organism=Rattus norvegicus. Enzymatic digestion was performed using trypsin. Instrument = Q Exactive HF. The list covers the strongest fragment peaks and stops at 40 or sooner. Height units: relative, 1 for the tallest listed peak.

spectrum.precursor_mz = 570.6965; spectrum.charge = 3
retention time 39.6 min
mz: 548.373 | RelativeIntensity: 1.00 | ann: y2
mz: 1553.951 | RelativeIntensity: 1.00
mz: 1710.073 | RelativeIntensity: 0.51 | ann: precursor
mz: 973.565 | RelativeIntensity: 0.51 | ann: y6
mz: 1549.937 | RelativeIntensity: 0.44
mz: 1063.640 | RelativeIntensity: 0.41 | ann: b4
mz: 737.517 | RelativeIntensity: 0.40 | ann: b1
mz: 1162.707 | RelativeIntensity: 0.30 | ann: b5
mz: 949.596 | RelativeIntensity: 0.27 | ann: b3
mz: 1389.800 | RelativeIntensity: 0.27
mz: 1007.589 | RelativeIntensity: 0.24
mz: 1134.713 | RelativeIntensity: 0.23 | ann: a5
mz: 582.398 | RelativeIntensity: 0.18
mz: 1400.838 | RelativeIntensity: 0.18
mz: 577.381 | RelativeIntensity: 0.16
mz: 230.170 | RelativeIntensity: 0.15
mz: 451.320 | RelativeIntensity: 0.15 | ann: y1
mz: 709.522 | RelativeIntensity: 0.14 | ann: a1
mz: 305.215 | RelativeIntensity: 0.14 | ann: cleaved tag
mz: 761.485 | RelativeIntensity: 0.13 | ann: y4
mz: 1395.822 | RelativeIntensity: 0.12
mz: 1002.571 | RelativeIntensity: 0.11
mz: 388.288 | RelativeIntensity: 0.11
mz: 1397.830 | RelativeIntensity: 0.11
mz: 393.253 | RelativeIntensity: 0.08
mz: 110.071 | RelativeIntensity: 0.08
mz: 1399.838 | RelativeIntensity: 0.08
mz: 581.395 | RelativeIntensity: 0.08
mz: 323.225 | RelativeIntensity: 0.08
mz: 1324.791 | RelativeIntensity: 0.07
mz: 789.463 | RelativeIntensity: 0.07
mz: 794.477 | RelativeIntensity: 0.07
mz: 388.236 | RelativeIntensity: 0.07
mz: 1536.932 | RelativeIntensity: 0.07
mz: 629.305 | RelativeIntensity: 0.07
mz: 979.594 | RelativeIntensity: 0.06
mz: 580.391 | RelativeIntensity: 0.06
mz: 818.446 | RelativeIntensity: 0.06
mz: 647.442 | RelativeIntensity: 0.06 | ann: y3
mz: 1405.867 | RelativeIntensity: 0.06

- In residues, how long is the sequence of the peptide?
  7 residues in total.

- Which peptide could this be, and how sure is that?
  (tmtpro)-K(tmtpro)PDNVPK(tmtpro), secure